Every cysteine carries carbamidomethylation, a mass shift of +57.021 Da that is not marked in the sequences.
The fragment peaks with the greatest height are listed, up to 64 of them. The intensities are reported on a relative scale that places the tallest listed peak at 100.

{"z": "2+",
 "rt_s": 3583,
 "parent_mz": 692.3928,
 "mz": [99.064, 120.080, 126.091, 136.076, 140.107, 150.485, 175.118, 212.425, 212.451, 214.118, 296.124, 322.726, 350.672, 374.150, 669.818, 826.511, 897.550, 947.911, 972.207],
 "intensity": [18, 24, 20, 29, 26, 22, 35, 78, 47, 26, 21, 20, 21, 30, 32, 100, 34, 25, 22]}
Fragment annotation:
- y7, 826.511
- y1, 175.118
- y8, 897.550
- b3, 374.150
- b2, 214.118
- immonium K(ac)-NH3, 126.091
Peptide: VNCLAPGLIK(ac)TR
Confidence: probable, 90%
Mods: acetylation on K10; Calculated monoisotopic mass: 1382.7704 Da; Matched intensity: 39%; Bond coverage: 5 of 11; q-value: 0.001; From protein: Dehydrogenase/reductase SDR family member 4 (Dhrs4, Q99LB2); Protein positions: 208-219; Species: Mus musculus; Neutral mass: 1382.771 Da

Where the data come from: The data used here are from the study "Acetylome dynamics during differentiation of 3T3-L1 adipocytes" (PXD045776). The sample derives from Mus musculus. Recorded for this sample: strain: 3T3-L1; material: differentiating adipocyte cells; extract: acetyl-lysine peptide immunoaffinity enrichment. Digestion was done with trypsin. Source instrument: Q Exactive HF.